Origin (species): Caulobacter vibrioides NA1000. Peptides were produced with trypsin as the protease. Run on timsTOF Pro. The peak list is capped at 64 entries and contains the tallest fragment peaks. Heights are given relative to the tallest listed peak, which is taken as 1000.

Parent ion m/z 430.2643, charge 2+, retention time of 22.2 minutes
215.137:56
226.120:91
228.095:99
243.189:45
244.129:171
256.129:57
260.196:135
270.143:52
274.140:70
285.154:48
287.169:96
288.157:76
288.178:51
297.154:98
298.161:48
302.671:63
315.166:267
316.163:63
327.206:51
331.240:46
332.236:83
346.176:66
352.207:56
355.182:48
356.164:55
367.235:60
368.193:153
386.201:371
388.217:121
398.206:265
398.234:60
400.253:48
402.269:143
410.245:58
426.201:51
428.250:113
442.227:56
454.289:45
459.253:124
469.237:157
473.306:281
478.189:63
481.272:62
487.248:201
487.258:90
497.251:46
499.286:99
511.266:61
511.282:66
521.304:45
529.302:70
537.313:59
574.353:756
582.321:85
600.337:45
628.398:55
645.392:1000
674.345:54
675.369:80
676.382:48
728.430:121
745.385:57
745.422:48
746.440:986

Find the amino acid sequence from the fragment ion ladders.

The neutral mass of the precursor (m/z 430.2643, 2+) is 858.514 Da.

We read the y series from the C-terminus, starting from water plus a proton (19.018):
y2 260.196: +241.178 = a gap consistent with K + L/I
y4 402.269: +142.073 = possibly A + A
y5 473.306: +71.037 = A
y6 574.353: +101.047 = T
y7 645.392: +71.039 = A
y8 746.440: +101.048 = T
Spacing between the final y ion and MH+: 113.08 = L/I

Series: b; read from: N-terminus; start: a proton (1.007):
b2 215.137: +214.130 = a gap consistent with L/I + T
b ion 529.302: +314.165 = a gap consistent with K + W
b ion 600.337: +71.035 = A
From the final b ion to the full peptide (MH+, water subtracted): 241.17 = a gap consistent with K + L/I

Across the two ladders, b 529.302 to the complement of y 402.269: 71.04 = A

Reading, N- to C-terminus: LTATAAA<241.178> (unresolved stretches are given as masses). L stands for leucine or isoleucine, which have the same mass.

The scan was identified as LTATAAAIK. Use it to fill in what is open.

241.178 = IK (calculated 241.179)
The whole peptide comes to 858.517 Da, against 858.514 measured.

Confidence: firm, 99%
Identified fragments: y2+ = 260.196, y4+ = 402.269, y5+ = 473.306, y6+ = 574.353, y7+ = 645.392, y8+ = 746.440, b2+ = 215.137, b6+ = 529.302, b7+ = 600.337, y8-H2O+ = 728.430, b6-H2O+ = 511.282, b7-H2O+ = 582.321, internal-ATA = 244.129, internal-TAT-H2O = 256.129, internal-TAT = 274.140, internal-ATAA = 315.166